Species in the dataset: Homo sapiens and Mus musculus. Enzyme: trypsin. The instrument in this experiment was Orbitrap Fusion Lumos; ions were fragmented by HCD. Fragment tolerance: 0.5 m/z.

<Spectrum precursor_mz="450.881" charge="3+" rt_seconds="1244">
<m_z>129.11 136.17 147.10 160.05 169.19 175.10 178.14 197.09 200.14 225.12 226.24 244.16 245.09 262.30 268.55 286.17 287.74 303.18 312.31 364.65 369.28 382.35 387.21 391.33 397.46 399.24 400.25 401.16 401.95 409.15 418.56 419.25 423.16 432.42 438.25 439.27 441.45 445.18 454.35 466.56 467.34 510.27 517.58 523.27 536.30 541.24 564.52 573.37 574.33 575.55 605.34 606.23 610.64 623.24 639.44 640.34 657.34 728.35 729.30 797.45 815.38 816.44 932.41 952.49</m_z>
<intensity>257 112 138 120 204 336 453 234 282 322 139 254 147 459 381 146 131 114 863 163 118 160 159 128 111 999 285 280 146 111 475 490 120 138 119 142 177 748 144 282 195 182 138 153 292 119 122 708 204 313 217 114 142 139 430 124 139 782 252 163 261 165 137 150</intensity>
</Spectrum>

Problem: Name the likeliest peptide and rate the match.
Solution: (+42.01)-YGRPPDSHHSR
Confidence: 90%

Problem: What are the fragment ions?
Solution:
  175.10 y_1
  262.30 y_2
  399.24 y_3
  200.14 y_3 2+
  536.30 y_4
  623.24 y_5
  312.31 y_5 2+
  418.56 y_7 2+
  932.41 y_8
  573.37 y_10 2+
  419.25 b_3
  728.35 b_6
  364.65 b_6 2+
  815.38 b_7
  952.49 b_8
  244.16 y_2-H2O
  178.14 a_1
  391.33 a_3
  445.18 prec-H2O 3+
  136.17 Y immonium
  400.25 y_3 isotope
  729.30 b_6 isotope
  816.44 b_7 isotope

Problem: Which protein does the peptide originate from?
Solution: Serine/arginine-rich splicing factor 2 (SRSF2, Q01130, Homo sapiens), residues 92 to 102; the same sequence is also encoded elsewhere (other genes: 1).

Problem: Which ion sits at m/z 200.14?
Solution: m/z 200.14 is identified as y_3 2+, representing the last 3 residues (HSR), charge 2+.

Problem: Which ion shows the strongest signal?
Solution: Identity of m/z 399.24: y_3 - the last 3 residues (HSR), charge 1+.

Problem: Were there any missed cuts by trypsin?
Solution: No.